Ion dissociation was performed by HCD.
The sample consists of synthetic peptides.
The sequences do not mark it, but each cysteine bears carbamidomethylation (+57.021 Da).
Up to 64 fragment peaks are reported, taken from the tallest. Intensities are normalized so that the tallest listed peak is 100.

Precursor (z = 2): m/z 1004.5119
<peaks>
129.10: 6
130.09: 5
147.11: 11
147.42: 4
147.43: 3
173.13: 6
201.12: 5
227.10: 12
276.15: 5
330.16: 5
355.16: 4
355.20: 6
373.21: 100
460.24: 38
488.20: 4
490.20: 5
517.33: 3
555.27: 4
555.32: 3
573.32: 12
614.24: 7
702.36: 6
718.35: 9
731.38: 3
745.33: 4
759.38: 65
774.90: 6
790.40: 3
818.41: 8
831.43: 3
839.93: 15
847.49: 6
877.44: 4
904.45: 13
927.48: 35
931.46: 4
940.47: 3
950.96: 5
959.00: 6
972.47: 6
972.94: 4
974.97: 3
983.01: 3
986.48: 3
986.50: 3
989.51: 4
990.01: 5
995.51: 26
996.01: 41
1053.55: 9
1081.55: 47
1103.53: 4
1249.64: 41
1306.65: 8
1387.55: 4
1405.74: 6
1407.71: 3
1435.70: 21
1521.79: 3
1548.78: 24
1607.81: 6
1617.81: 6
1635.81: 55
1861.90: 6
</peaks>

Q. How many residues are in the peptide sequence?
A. 17 residues.

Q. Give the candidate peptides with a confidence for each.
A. SLECLRPPQPQELSPEK (99%)

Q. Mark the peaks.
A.
373.21 y3
759.38 b6
1635.81 b14
1081.55 b9
996.01 prec-NH3(2+)
1249.64 y11
460.24 y4
927.48 y8
995.51 prec-H2O(2+)
1548.78 b13
1435.70 b12
839.93 y14(2+)
904.45 y15(2+)
573.32 y5
227.10 internal PE
147.11 y1
718.35 b12(2+)
1053.55 a9
818.41 b14(2+)
1306.65 b11
355.20 y3-H2O
774.90 b13(2+)
1861.90 b16
702.36 y6
1405.74 y12
1617.81 b14-H2O
129.10 y1-H2O
1607.81 a14
173.13 a2
330.16 b3
490.20 b4
130.09 y1-NH3
276.15 y2
201.12 b2
931.46 b16(2+)
355.16 internal PQE
555.27 internal PQELS
1407.71 a12
731.38 a6
555.32 y5-H2O

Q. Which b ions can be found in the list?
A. b2, b3, b4, b6, b9, b11, b12, b13, b14 and b16.

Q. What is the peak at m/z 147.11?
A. The peak at m/z 147.11 is y1: the last residue (K), charge 1+.

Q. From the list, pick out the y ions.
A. y1, y2, y3, y4, y5, y6, y8, y11, y12, y14 and y15.